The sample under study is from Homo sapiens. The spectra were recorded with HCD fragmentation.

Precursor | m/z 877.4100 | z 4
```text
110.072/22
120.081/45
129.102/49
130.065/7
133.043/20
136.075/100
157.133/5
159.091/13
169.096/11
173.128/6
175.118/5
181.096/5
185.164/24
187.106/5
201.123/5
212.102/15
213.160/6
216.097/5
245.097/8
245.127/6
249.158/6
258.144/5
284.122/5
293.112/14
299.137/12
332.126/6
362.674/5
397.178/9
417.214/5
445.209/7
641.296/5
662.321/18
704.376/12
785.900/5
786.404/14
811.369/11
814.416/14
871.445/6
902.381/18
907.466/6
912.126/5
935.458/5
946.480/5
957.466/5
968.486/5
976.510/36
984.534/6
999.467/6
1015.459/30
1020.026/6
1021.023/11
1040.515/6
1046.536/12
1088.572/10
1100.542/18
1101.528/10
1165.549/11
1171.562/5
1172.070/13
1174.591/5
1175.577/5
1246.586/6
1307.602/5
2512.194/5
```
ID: HFIQDTC(cam)LYEC(cam)SPNLGPWIQQVDQSWRK with an M+1 precursor
Probability: 0.45
Could also be: HFIQDTC(cam)LYEC(cam)SPN(deam)LGPWIQQVDQSWRK, probability 0.30; HFIQDTC(cam)LYEC(cam)SPNLGPWIQ(deam)QVDQSWRK, probability 0.10
From protein: Folate receptor alpha (FOLR1, P15328)
Protein positions: 99-126
Taxon: Homo sapiens
Observed mass: 3505.611 Da (M+1 peak)
Fragment ions for the first candidate:
imm(H)	110.072
imm(F)	120.081
y1-H2O	129.102
imm(C(cam))	133.043
imm(Y)	136.075
imm(W)	159.091
int. PN	212.102
int. QS	216.097
int. YE	293.112
b6-H2O++	362.674
b5	641.296
y5	704.376
y12++	785.900
y12++ isotope	786.404
y13++	814.416
b7	902.381
y16++	976.510
b8	1015.459
y17++	1020.026
y8	1046.536
y9	1174.591